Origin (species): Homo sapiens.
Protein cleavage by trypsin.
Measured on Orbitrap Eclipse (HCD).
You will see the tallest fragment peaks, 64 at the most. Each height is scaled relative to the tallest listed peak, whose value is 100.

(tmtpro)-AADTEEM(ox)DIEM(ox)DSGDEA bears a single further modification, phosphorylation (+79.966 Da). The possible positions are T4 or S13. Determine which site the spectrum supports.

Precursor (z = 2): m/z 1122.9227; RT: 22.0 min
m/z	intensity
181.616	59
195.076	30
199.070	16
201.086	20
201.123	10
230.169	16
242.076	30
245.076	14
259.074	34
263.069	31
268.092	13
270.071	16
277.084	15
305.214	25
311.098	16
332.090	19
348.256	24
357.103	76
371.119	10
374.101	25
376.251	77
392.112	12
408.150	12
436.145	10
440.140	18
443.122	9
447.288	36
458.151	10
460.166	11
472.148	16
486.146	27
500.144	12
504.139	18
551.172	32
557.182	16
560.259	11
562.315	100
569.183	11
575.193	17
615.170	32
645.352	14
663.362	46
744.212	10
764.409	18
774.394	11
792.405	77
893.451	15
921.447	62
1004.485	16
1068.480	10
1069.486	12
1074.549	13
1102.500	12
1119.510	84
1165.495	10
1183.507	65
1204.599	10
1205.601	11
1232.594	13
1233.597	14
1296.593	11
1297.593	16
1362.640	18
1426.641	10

Position of the modification: S13. Written out: (tmtpro)-AADTEEM(ox)DIEM(ox)DS(ph)GDEA. Judged by b(5) at 792.405, b(6) at 921.447 and b(8) at 1183.507, the fit is to S13 and not to T4.

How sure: firm
Identified fragments: y(2)-H2O 201.086, tag ion 305.214, a(1) 348.256, int EM(ox)D-H2O 374.101, b(1) 376.251, int EM(ox)D 392.112, b(2) 447.288, y(5)-H3PO4 460.166, b(3) 562.315, y(6)-H3PO4 575.193, b(4)-H2O 645.352, b(4) 663.362, a(5) 764.409, b(5)-H2O 774.394, b(5) 792.405, a(6) 893.451, b(6) 921.447, b(7)-CH4SO 1004.485, b(7) 1068.480, b(7) isotope 1069.486, b(8)-CH4SO 1119.510, b(8)-H2O 1165.495, b(8) 1183.507, b(9)-CH4SO 1232.594, b(9)-CH4SO isotope 1233.597, b(9) 1296.593, b(9) isotope 1297.593